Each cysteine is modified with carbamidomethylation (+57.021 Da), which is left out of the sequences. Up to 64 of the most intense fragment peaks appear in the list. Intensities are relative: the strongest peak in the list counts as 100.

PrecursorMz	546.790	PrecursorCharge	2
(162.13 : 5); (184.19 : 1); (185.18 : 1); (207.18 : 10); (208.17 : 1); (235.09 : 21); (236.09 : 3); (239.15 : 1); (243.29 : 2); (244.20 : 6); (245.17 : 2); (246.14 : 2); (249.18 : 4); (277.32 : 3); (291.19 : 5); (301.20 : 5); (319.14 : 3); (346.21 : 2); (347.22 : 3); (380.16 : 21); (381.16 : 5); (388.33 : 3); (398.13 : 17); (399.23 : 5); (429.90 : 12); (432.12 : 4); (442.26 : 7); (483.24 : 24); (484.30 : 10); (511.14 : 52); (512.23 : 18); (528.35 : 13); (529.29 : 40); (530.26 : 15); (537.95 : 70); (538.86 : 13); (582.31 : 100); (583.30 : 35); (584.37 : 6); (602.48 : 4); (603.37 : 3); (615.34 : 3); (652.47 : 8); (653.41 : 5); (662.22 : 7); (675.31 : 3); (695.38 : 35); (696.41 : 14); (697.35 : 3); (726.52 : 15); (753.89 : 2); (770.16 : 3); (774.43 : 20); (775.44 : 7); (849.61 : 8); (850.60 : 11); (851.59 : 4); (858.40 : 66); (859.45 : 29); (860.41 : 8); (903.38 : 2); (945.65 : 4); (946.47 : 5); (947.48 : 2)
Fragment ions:
- 582.31: y5
- 537.95: prec-H2O++
- 511.14: y4 or b4
- 583.30: y5 isotope
- 483.24: a4
- 380.16: b3
- 850.60: y7
- 381.16: b3 isotope
- 946.47: y8-NH3
- 851.59: y7 isotope
- 947.48: y8-NH3 isotope
Sequences that fit:
1. EIHMAKAHR (prob. 0.35)
Measured neutral mass: 1091.565 Da

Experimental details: Enzymatic digestion was performed using trypsin. Analysis was carried out on LTQ Orbitrap Velos. Low-resolution MS/MS; allow 0.5 m/z on fragment masses.